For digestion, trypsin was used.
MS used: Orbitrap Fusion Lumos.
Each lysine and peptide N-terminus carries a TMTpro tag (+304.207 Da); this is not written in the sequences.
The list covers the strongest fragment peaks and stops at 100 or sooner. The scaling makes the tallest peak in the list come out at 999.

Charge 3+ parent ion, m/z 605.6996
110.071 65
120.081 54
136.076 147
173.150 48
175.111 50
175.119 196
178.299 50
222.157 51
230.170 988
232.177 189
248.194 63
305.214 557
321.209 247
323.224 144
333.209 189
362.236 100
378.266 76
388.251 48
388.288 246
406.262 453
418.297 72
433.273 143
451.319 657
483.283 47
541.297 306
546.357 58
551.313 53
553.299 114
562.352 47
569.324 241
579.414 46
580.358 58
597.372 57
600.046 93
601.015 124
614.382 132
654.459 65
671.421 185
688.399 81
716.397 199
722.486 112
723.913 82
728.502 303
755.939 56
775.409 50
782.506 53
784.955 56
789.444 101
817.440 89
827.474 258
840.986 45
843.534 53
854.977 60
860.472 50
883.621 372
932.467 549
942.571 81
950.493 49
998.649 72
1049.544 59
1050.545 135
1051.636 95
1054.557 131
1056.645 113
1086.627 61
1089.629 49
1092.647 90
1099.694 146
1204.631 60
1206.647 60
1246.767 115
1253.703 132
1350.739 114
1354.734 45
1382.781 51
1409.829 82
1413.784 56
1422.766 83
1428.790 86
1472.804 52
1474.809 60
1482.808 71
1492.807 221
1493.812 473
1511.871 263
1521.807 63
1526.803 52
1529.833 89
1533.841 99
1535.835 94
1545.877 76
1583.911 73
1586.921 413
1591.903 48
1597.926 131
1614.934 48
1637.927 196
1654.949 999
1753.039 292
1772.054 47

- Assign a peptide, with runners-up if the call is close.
  - TYFTDKK: very high

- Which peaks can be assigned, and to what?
  120.081,immonium F
136.076,immonium Y
305.214,tag ion
378.266,a1+
406.262,b1+
451.319,y1+
551.313,b2-H2O+
569.324,b2+
688.399,a3+
716.397,b3+
789.444,a4+
817.440,b4+
883.621,y2+
932.467,b5+
998.649,y3+
1099.694,y4+
1246.767,y5+
1409.829,y6+

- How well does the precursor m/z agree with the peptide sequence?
  By calculation the m/z is 605.6993, which means an error of +0.6 ppm.

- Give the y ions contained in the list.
  y1, y2, y3, y4, y5 and y6.